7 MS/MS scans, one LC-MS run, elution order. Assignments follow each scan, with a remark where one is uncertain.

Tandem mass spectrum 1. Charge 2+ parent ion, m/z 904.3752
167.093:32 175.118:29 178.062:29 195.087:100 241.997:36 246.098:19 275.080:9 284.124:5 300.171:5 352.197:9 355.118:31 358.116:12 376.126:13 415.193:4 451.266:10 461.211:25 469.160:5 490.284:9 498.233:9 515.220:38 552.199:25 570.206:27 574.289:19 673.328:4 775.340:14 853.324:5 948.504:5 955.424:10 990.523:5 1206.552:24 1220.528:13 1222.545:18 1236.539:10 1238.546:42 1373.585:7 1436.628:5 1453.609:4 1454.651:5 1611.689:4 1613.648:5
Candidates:
* GHC[Carbamidomethyl]NTPGEYW[Dioxidation]LGNDR, probability 0.90
Mods: carbamidomethylation on C3 and dioxidation on W10
Mass error: -1.2 ppm
From protein: Fibrinogen beta chain (LOC106578170, A0A1S3NAJ7)
Fragment matches: a2 (167.09), y1 (175.12), b2 (195.09), internal-C[Carbamidomethyl]N (275.08), internal-PGE (284.12), b3 (355.12), internal-C[Carbamidomethyl]NT-18 (358.12), internal-C[Carbamidomethyl]NT (376.13), y4 (461.21), b4 (469.16), b5-18 (552.20), b5 (570.21), y5 (574.29), y6-17 (775.34), b8 (853.32), y7 (955.42), y10-18 (1220.53), y10 (1238.55), y13 (1613.65)

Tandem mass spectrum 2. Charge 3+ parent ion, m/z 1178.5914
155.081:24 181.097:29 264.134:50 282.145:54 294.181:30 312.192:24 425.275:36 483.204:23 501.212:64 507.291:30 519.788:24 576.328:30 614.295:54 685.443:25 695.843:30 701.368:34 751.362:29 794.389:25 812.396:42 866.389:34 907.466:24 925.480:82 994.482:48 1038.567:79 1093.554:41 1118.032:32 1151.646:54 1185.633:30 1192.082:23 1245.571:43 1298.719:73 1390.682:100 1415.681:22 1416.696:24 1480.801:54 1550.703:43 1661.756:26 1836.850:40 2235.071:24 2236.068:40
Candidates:
* IPGMSQPTILLFPTTVSAQC[Carbamidomethyl]PAEVKDEDNFVK with an M+1 precursor, probability 0.90
Mods: carbamidomethylation on C20
From protein: Fetuin B (fetub, A0A1S3KK24)
Fragment matches: internal-PG (155.08), internal-PTI-18 (294.18), internal-PTI (312.19), internal-PTIL (425.28), internal-PGMSQ (501.21), y4 (507.29), b6 (614.30), y12^2+ (695.84), y6 (751.36), b8-18 (794.39), b8 (812.40), y7 (866.39), b9-18 (907.47), b9 (925.48), y8 (994.48), b10 (1038.57), y9 (1093.55), y20^2+ (1118.03), b11 (1151.65), b12 (1298.72), y12 (1390.68), y13 (1550.70), y14-17 (1661.76), y16 (1836.85), y20 (2235.07), y20 isotope (2236.07)

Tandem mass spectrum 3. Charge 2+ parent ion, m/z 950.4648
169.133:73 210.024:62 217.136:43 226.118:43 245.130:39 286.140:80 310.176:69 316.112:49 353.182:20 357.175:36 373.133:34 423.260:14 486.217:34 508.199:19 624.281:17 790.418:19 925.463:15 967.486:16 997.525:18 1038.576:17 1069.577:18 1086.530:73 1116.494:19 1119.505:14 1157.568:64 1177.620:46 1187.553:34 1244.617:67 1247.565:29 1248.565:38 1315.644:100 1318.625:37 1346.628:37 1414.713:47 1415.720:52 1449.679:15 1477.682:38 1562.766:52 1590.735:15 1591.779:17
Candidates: unassigned

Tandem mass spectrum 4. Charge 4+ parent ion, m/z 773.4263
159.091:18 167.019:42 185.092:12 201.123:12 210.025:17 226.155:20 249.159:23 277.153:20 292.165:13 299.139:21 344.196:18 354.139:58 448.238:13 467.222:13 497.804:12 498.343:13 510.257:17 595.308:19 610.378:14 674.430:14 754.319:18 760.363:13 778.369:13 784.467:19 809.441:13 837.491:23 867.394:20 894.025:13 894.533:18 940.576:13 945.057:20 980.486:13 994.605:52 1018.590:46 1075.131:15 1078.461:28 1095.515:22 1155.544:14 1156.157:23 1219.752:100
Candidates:
* M[Oxidation]TTDSLIYIFTLYYKPKPLANTPLIR with an M+2 precursor, probability 0.90
Mods: oxidation on M1
From protein: Zona pellucida sperm-binding protein 3 (LOC100380781, A0A1S3KPB9)
Fragment matches: b2-64 (185.09), y9^2+ (497.80), y4 (498.34), y11^2+ (610.38), y12^2+ (674.43), b7-18 (760.36), b7 (778.37), y7 (784.47), y14^2+ (837.49), y15^2+ (894.03), y15^2+ isotope (894.53), y9 (994.61), y19^2+ (1156.16), y11 (1219.75)

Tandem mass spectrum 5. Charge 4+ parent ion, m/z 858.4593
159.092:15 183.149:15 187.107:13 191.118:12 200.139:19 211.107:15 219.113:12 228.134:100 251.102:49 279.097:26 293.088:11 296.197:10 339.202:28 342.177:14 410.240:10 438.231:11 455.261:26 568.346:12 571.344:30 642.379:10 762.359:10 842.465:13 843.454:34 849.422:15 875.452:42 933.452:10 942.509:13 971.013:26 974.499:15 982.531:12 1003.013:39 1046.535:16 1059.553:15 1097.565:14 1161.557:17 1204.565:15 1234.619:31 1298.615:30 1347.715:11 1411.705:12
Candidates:
* DYIEELQGN[Deamidated]PKFLSAVKIGSGLVQEAAPLVDK with an M+1 precursor, probability 0.35
* DYIEELQ[Deamidated]GNPKFLSAVKIGSGLVQEAAPLVDK with an M+1 precursor, probability 0.10
* DYIEELQGNPKFLSAVKIGSGLVQ[Deamidated]EAAPLVDK with an M+1 precursor, probability 0.05
* DYIEELQGNPKFLSAVKIGSGLVQEAAPLVDK with an M+2 precursor, probability 0.05
The 1 Da shift has two readings: isotope or deamidation.
Fragment matches (top candidate): a2 (251.10), b2 (279.10), y5 (571.34), y6 (642.38), y8 (842.47)

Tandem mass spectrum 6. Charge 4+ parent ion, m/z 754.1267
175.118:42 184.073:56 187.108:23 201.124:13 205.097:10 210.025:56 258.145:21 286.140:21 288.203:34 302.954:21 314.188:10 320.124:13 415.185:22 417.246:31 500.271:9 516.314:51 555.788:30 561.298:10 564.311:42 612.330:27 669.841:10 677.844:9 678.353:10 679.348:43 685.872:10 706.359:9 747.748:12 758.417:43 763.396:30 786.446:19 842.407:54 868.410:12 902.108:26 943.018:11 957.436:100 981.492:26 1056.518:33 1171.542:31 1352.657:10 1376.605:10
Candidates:
* KVMREEFSLFSLGIGFDVDYDFLER with an M+1 precursor, probability 0.90
Mods: none
Fragment matches: y1 (175.12), internal-SLG (258.15), internal-GFD (320.12), y3 (417.25), y4 (564.31), b11^2+ (677.84), y5 (679.35), y6 (842.41), y7 (957.44), y8 (1056.52), y9 (1171.54)

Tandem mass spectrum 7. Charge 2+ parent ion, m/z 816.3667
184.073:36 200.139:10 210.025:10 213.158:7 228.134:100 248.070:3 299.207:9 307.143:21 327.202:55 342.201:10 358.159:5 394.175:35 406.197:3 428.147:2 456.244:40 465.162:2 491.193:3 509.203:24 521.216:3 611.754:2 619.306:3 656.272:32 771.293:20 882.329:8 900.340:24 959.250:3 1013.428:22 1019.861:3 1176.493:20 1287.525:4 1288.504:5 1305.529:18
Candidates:
* [Carbamyl]-ALVEYLEDFDSC[Carbamidomethyl]K, probability 0.90
Mods: carbamylation on the N-terminus and carbamidomethylation on C12
Mass error: +0.2 ppm
From protein: Complement component C6 (CO6, C0H9G0)
Fragment matches: a2 (200.14), internal-LV (213.16), b2 (228.13), internal-SC[Carbamidomethyl] (248.07), a3 (299.21), y2 (307.14), b3 (327.20), internal-LVE (342.20), internal-LED (358.16), y3 (394.18), internal-EYL (406.20), b4 (456.24), internal-DFDS (465.16), y4-18 (491.19), y4 (509.20), b5 (619.31), y5 (656.27), y6 (771.29), y7-18 (882.33), y7 (900.34), y8 (1013.43), y9 (1176.49), y10-18 (1287.53), y10-17 (1288.50), y10 (1305.53)

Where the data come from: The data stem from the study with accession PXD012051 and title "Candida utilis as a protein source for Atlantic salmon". Sample from Salmo salar. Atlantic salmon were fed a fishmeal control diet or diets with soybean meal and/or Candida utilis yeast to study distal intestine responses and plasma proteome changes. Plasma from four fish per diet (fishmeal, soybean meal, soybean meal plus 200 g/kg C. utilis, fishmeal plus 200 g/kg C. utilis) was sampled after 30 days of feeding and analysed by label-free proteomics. Plasma diluted to 40 µg protein, in-solution trypsin digestion, ZipTip C18 cleanup; nanoLC on 50 cm Acclaim PepMap C18 coupled to Q Exactive, DDA top-10 HCD, label-free MS1 quantification with MaxQuant. Sample conditions: material: blood plasma. Cleavage enzyme: trypsin. These spectra were measured on Q Exactive.